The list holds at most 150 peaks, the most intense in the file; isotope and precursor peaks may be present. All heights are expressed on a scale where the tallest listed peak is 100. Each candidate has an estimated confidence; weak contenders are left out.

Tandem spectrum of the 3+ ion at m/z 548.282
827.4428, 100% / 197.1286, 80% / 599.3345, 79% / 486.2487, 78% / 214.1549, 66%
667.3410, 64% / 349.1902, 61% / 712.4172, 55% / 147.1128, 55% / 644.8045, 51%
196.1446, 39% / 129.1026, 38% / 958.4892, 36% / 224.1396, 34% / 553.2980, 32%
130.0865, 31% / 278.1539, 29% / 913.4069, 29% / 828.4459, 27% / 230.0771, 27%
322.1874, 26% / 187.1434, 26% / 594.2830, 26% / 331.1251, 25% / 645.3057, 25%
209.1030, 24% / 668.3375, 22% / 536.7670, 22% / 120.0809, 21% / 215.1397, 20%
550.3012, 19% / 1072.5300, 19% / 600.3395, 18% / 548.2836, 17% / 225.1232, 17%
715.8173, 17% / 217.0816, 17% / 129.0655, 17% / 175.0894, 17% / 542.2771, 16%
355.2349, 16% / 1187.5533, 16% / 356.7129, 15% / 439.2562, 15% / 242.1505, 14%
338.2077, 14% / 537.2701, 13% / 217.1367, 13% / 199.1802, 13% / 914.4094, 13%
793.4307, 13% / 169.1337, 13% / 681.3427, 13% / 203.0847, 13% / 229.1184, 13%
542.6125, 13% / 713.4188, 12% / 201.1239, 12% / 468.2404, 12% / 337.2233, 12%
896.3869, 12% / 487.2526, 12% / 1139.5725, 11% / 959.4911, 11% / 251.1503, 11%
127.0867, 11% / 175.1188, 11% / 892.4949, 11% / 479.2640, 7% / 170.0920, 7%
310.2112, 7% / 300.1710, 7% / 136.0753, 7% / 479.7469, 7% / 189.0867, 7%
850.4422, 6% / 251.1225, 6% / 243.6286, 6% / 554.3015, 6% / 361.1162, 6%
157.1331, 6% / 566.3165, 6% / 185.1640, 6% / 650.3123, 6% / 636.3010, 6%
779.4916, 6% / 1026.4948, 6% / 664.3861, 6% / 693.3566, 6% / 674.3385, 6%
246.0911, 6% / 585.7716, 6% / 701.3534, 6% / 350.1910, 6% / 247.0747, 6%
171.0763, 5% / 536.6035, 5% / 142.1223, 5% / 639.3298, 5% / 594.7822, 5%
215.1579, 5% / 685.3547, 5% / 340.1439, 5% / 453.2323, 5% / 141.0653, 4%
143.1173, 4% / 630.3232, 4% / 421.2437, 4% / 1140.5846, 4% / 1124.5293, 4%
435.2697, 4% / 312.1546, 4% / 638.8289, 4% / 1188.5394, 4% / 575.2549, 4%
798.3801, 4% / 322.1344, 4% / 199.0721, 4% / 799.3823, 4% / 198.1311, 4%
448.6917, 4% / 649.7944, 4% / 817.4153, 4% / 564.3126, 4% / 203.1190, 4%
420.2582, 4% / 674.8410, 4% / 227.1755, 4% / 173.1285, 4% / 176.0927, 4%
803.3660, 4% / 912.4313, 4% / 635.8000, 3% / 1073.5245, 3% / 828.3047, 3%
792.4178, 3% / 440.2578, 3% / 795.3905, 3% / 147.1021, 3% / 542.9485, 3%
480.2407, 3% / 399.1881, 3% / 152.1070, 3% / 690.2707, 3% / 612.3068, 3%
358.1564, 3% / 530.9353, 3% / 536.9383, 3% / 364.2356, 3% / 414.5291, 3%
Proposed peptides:
1) QLLTDNMDILHAMK	almost certain
Chemical formula: C70H119N19O22S2 | Theoretical neutral mass: 1641.8218 Da | Intensity explained: 80% | Backbone bonds with an ion: 12 of 13 | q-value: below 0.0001 | From protein: ATP-dependent zinc metalloprotease FtsH (ftsH, Q8X9L0) | Residues whose order the peaks leave open: Q1-L2
Matched peaks: 129.10 [y1-H2O+], 130.09 [y1-NH3+], 147.11 [y1+], 175.09 [internal AM-CO], 176.09 [internal AM-CO isotope], 187.14 [internal LT-CO], 189.09 [internal TD-CO], 197.13 [internal LT-H2O], 198.13 [internal LT-H2O isotope], 199.07 [internal TD-H2O], 199.18 [internal LL-CO], 201.12 [internal DI-CO], 203.08 [internal AM], 209.10 [internal HA], 214.15 [a2+], 215.14 [internal LT], 215.16 [a2+ isotope], 217.08 [internal TD], 224.14 [b2-H2O+], 225.12 [b2-NH3+], 227.18 [internal LL], 229.12 [internal DI], 230.08 [internal DN], 242.15 [b2+], 243.63 [y4++], 246.09 [internal NM], 247.07 [internal MD], 251.15 [internal LH], 278.15 [y2+], 300.17 [y5++], 322.19 [internal LHA], 331.13 [internal TDN], 337.22 [b3-H2O+], 338.21 [b3-NH3+], 340.14 [internal HAM], 349.19 [y3+], 350.19 [y3+ isotope], 355.23 [b3+], 356.71 [y6++], 361.12 [internal DNM], 364.24 [internal ILH], 435.27 [internal ILHA], 439.26 [b4-NH3+], 440.26 [b4-NH3+ isotope], 453.23 [internal LHAM], 468.24 [y4-H2O+], 479.26 [internal DILH], 479.75 [y8++], 486.25 [y4+], 487.25 [y4+ isotope], 536.77 [y9++], 537.27 [y9++ isotope], 542.28 [prec-H2O+++], 542.61 [prec-H2O+++ isotope], 542.95 [prec-H2O+++ 2nd isotope], 548.28 [prec+++], 553.30 [b5-H2O+], 554.30 [b5-H2O+ isotope], 585.77 [y10-NH3++], 594.28 [y10++], 594.78 [y10++ isotope], 599.33 [y5+], 600.34 [y5+ isotope], 635.80 [y11-H2O++], 636.30 [y11-NH3++], 638.83 [b11-H2O++], 639.33 [b11-H2O++ isotope], 644.80 [y11++], 645.31 [y11++ isotope], 667.34 [b6-H2O+], 674.34 [b12-H2O++], 674.84 [b12-H2O++ isotope], 685.35 [b6+], 701.35 [y12++], 712.42 [y6+], 713.42 [y6+ isotope], 798.38 [b7-H2O+], 799.38 [b7-H2O+ isotope], 827.44 [y7+], 828.45 [y7+ isotope], 913.41 [b8-H2O+], 914.41 [b8-H2O+ isotope], 958.49 [y8+], 959.49 [y8+ isotope], 1026.49 [b9-H2O+], 1072.53 [y9+], 1073.52 [y9+ isotope], 1139.57 [b10-H2O+], 1140.58 [b10-H2O+ isotope], 1187.55 [y10+]

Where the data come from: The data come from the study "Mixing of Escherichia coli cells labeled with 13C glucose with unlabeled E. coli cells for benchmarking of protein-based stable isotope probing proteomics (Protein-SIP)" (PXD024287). The sample comes from Escherichia coli. Recorded for this sample: strain: K-12; material: cell pellet; medium: M9 minimal medium with glucose. The protein sample was treated with trypsin for digestion. Spectra from Q Exactive Plus, fragmentation method HCD.